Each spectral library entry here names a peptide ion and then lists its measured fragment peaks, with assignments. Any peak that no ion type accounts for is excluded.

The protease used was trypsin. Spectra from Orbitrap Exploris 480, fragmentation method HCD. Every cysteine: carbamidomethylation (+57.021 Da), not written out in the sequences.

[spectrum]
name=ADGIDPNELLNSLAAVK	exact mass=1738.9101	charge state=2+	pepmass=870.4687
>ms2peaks
129.10/1000 = y1-H2O, 130.09/198 = y1-NH3, 147.11/505 = y1
159.08/150 = a2, 187.07/299 = b2, 216.10/116 = a3
242.15/163 = internal-AAV, 244.09/675 = b3, 246.18/118 = y2
286.14/294 = internal-DGI, 317.22/165 = y3, 329.18/472 = a4
341.14/212 = internal-PNE, 357.17/213 = b4, 388.25/168 = y4
401.16/131 = internal-DGID, 456.17/119 = internal-DPNE, 472.20/206 = b5
569.25/154 = b6, 634.86/172 = y12^2, 702.41/360 = y7
815.50/363 = y8, 1268.71/917 = y12, 1383.73/332 = y13
Assignment confidence: very strong, 99%

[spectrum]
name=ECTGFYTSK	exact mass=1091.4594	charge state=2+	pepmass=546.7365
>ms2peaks
120.08/466 = imm(F), 129.10/1000 = y1-H2O, 130.09/279 = y1-NH3
133.04/133 = imm(C(cam)), 136.08/815 = imm(Y), 141.07/66 = internal-TG-H2O
147.11/561 = y1, 159.08/133 = internal-TG, 205.10/72 = internal-GF
216.13/121 = y2-H2O, 234.14/495 = y2, 237.12/67 = internal-YT-CO
247.11/72 = internal-YT-H2O, 262.09/99 = a2, 265.12/85 = internal-YT
272.07/393 = b2-H2O, 290.08/139 = b2, 306.14/178 = internal-TGF
317.18/57 = y3-H2O, 335.19/582 = y3, 368.16/72 = internal-GFY
373.12/62 = b3-H2O, 393.19/52 = y7-H2O^2, 430.14/123 = b4-H2O
469.21/67 = internal-TGFY, 480.25/106 = y4-H2O, 498.25/491 = y4
645.32/249 = y5, 684.33/52 = y6-H2O, 702.34/688 = y6
785.39/102 = y7-H2O, 803.39/702 = y7
Assignment confidence: very strong, 99%

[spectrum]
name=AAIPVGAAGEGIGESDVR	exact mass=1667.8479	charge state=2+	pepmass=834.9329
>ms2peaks
115.09/85 = a2, 143.08/112 = b2, 175.12/211 = y1
200.10/75 = internal-GAA, 228.13/96 = internal-VGA, 254.15/324 = internal-PVG
256.16/121 = b3, 257.16/63 = y2-NH3, 274.19/665 = y2
325.19/284 = internal-PVGA, 353.22/70 = b4, 396.22/233 = internal-PVGAA
476.24/111 = y4, 662.31/323 = y6, 698.35/76 = y15-H2O^2
698.85/83 = y15-H2O^2 isotope, 707.35/591 = y15^2, 775.39/65 = y7
832.41/401 = y8, 961.45/138 = y9, 1018.48/633 = y10
1089.51/580 = y11, 1160.54/228 = y12, 1217.57/1000 = y13
1316.64/203 = y14, 1413.69/764 = y15
Assignment confidence: very strong, 99%

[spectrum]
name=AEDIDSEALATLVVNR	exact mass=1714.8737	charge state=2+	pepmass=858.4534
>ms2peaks
173.09/199 = a2, 175.12/252 = y1, 201.09/413 = b2
289.16/179 = y2, 316.11/1000 = b3, 388.23/252 = y3
401.20/172 = internal-SEAL, 403.14/142 = internal-DSEA, 487.30/241 = y4
544.23/93 = b5, 600.38/153 = y5, 631.25/76 = b6
701.43/393 = y6, 772.46/734 = y7, 885.55/491 = y8
956.58/608 = y9, 1085.63/277 = y10, 1172.66/478 = y11
1270.67/103 = y12-NH3, 1287.68/777 = y12, 1515.78/78 = y14
Assignment confidence: strong, 90%

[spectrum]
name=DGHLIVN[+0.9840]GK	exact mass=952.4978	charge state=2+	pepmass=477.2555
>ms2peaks
110.07/834 = imm(H), 129.10/1000 = y1-H2O, 130.09/366 = y1-NH3
147.11/600 = y1, 186.12/111 = y2-H2O, 187.11/68 = y2-NH3
204.13/744 = y2, 282.12/71 = a3, 292.10/119 = b3-H2O
301.15/107 = y3-H2O, 310.11/746 = b3, 319.16/457 = y3
391.23/166 = y7^2, 395.20/102 = a4, 400.22/91 = y4-H2O
418.23/219 = y4, 423.20/414 = b4, 508.28/50 = a5
531.31/138 = y5, 536.28/220 = b5, 635.35/89 = b6
644.40/187 = y6
Assignment confidence: very strong, 99%

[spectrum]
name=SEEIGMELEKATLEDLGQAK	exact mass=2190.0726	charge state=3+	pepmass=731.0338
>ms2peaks
129.10/714 = y1-H2O, 130.08/188 = y1-NH3, 147.11/373 = y1
189.09/730 = a2, 199.07/75 = b2-H2O, 200.14/456 = y2-H2O
201.12/336 = y2-NH3, 217.08/1000 = b2, 218.15/154 = y2
300.15/95 = internal-EIG, 318.11/135 = internal-GME, 328.11/73 = b3-H2O
346.12/573 = b3, 403.23/154 = y4, 414.19/92 = internal-DLGQ
431.19/127 = internal-EIGM, 516.31/194 = y5, 631.33/121 = y6
760.37/182 = y7, 858.43/102 = y16-NH3^2, 866.93/280 = y16^2
873.46/157 = y8, 923.48/161 = y17^2, 974.51/227 = y9
979.49/103 = y18-NH3^2, 988.00/94 = y18^2, 1045.54/348 = y10
1173.64/164 = y11, 1302.68/114 = y12
Assignment confidence: very strong, 99%